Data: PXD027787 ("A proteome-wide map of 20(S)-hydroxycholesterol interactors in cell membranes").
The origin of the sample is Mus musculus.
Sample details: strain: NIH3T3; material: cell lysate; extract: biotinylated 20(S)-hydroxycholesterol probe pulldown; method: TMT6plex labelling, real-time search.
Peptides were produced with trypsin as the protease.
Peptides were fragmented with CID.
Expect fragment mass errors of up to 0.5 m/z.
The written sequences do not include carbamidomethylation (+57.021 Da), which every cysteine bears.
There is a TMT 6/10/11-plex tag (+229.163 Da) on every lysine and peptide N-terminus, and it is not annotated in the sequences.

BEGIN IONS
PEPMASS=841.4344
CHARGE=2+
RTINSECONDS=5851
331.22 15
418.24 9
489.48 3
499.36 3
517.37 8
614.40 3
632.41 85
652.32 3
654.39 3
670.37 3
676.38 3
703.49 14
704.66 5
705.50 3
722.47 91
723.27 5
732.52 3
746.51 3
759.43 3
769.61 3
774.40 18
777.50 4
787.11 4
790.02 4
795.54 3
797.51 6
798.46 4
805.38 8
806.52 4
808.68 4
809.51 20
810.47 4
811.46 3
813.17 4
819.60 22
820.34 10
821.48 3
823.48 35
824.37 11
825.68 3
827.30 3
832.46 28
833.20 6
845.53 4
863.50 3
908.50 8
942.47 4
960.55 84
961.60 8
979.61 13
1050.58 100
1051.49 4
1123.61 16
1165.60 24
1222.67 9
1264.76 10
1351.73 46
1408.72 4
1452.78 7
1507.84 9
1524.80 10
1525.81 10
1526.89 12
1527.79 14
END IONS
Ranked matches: {"TSVDAAADYVEGVR": "confident"}
Chemical formula: C69[13C]4H117N18[15N]O26 | Monoisotopic mass: 1680.8522 Da | Precursor error: +1.2 ppm | Intensity explained: 72% | Bond coverage: 12 of 13 | Source protein: Dihydroorotate dehydrogenase (quinone), mitochondrial (Dhodh, O35435) | Protein positions: 186-199 | Organism: Mus musculus | Precursor neutral mass: 1680.854 Da | Stretches of unproven order: E11-G12
Annotated peaks: y6 = 722.47 | y8 +AD = 908.50 | y9 +A = 979.61 | y10 +A = 1050.58 | y11 +D = 1165.60 | y12 +V = 1264.76 | y13 +S = 1351.73 | y13++ = 676.38 | b2 +TS = 418.24 | b3 +V = 517.37 | b4 +D = 632.41 | b5 +A = 703.49 | b6 +A = 774.40 | b7 +A = 845.53 | b8 +D = 960.55 | b9 +Y = 1123.61 | b10 +V = 1222.67 | b12 +EG = 1408.72 | b13 +V = 1507.84 | b3-H2O = 499.36 | b4-H2O = 614.40 | b8-H2O = 942.47 | a3 = 489.48 | a6 = 746.51 | y3 or b1 = 331.22 | parent-H2O++ = 832.46 | b5 M+1 = 704.66 | y6 M+1 = 723.27 | y10 M+1 = 1051.49